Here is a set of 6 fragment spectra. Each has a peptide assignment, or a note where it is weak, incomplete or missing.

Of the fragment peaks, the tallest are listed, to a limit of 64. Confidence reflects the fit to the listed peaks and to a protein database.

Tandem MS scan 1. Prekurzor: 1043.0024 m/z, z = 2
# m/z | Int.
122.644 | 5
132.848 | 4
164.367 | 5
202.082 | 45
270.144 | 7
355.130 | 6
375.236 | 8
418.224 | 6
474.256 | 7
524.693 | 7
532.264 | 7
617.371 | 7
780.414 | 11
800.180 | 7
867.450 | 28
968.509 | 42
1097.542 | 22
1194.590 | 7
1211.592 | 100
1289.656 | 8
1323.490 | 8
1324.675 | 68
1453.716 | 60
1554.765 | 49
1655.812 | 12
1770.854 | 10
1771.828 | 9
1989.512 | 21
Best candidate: SNLDTTELNETSYLELSR - confident
Formula: C87H141N23O36; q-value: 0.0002
Fragment ions: 375.236 y3 +LSR; 867.450 y7; 968.509 y8 +T; 1097.542 y9 +E; 1211.592 y10 +N; 1324.675 y11 +L; 1453.716 y12 +E; 1554.765 y13 +T; 1655.812 y14 +T; 1770.854 y15 +D; 202.082 b2 +SN

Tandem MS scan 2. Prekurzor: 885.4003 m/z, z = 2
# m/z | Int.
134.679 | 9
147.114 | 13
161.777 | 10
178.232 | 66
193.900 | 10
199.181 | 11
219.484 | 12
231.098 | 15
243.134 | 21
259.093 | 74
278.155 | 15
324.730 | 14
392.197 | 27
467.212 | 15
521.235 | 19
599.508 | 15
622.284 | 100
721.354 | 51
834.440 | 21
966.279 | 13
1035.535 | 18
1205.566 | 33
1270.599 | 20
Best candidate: EELESM[Oxidation]NSLVTENMK - confident
Formula: C71H120N18O30S2; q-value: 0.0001
Fragment ions: 147.114 y1 +K; 278.155 y2 +M; 392.197 y3 +N; 521.235 y4 +E; 622.284 y5 +T; 721.354 y6 +V; 834.440 y7 +L; 259.093 b2 +EE; 231.098 a2; 243.134 EL internal

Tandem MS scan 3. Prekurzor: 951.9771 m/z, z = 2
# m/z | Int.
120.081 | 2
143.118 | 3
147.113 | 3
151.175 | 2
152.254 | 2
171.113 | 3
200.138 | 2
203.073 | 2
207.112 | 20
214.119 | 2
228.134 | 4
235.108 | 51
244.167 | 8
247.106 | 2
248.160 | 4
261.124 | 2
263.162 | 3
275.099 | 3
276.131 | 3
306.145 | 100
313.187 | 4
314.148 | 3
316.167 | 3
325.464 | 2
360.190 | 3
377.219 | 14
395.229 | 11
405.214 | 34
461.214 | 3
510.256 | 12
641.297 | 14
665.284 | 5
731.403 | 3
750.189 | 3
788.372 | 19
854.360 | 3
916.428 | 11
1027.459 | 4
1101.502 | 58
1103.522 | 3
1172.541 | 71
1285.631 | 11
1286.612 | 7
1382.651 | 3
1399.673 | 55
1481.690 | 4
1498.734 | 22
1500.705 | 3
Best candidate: SFAVVNLAGQQFMDFTK - confident
Formula: C87H131N21O25S; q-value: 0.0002
Fragment ions: 147.113 y1 +K; 248.160 y2 +T; 395.229 y3 +F; 510.256 y4 +D; 641.297 y5 +M; 788.372 y6 +F; 916.428 y7 +Q; 1101.502 y9 +GQ; 1172.541 y10 +A; 1285.631 y11 +L; 1399.673 y12 +N; 1498.734 y13 +V; 235.108 b2 +SF; 306.145 b3 +A; 405.214 b4 +V; 731.403 b7 +VNL; 377.219 y3-H2O; 1027.459 y8-NH3; 1382.651 y12-NH3; 207.112 a2; 143.118 AV-CO internal; 171.113 AV internal; 200.138 NL-CO internal; 214.119 VN internal; 228.134 NL internal; 313.187 VVN internal; 314.148 GQQ internal; 461.214 GQQF internal; 120.081 imm F

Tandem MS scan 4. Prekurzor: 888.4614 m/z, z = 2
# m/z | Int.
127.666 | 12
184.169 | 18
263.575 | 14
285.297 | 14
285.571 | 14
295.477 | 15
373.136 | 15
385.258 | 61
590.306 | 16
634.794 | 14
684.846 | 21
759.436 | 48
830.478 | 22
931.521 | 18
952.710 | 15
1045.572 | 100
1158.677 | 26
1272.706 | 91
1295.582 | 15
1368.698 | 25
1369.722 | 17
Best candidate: SSSELNLNTASTSVPIR - fairly confident
Formula: C73H126N22O29; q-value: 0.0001
Fragment ions: 385.258 y3 +PIR; 759.436 y7; 830.478 y8 +A; 931.521 y9 +T; 1045.572 y10 +N; 1272.706 y12 +NL; 373.136 b4-H2O

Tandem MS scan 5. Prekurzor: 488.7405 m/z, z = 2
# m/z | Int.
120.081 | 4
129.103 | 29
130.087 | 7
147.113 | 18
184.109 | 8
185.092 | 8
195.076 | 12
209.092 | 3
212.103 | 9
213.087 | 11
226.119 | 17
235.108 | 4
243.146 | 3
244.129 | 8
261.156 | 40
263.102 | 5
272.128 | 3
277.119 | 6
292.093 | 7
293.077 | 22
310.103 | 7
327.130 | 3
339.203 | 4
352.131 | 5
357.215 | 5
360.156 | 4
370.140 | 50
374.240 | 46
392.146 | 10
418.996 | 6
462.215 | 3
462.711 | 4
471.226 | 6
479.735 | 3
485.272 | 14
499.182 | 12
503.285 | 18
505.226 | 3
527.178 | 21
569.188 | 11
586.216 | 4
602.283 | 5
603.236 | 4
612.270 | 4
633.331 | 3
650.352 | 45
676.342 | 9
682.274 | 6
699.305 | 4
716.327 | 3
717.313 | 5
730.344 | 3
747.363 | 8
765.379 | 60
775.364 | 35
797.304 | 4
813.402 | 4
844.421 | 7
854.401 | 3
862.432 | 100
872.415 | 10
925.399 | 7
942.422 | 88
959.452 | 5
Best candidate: NPDFELNK - confident
Formula: C43H65N11O15; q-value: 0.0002
Fragment ions: 147.113 y1 +K; 261.156 y2 +N; 374.240 y3 +L; 503.285 y4 +E; 650.352 y5 +F; 765.379 y6 +D; 862.432 y7 +P; 212.103 b2 +NP; 327.130 b3 +D; 603.236 b5 +FE; 716.327 b6 +L; 129.103 y1-H2O; 130.087 y1-NH3; 243.146 y2-H2O; 244.129 y2-NH3; 357.215 y3-NH3; 485.272 y4-H2O; 633.331 y5-NH3; 747.363 y6-H2O; 844.421 y7-H2O; 195.076 b2-NH3; 310.103 b3-NH3; 586.216 b5-NH3; 699.305 b6-NH3; 184.109 a2; 479.735 p-H2O++; 185.092 PD-CO internal; 213.087 PD internal; 235.108 DF-CO internal; 263.102 DF internal; 277.119 FE internal; 360.156 PDF internal; 392.146 DFE internal; 505.226 DFEL internal; 602.283 PDFEL internal; 120.081 imm F

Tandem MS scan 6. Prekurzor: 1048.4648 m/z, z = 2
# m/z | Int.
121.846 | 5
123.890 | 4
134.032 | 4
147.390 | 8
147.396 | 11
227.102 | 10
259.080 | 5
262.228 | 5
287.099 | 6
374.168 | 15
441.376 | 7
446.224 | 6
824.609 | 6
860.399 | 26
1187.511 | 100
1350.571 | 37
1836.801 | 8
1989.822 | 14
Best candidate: MQPEFLYPDDSHMASTAR - tentative
Fragment ions: 860.399 y8; 1187.511 y11 +PDD; 1350.571 y12 +Y; 1836.801 y16; 227.102 PE internal; 374.168 PEF internal

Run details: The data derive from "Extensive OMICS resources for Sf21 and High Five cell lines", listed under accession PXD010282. Organisms in this study: Spodoptera frugiperda and Trichoplusia ni. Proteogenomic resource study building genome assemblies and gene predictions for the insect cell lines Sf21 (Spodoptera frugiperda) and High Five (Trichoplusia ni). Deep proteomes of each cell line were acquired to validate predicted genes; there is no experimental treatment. Protease: trypsin. Peaks come from MaxQuant's processed lists, in which most multiply charged fragments are given as 1+.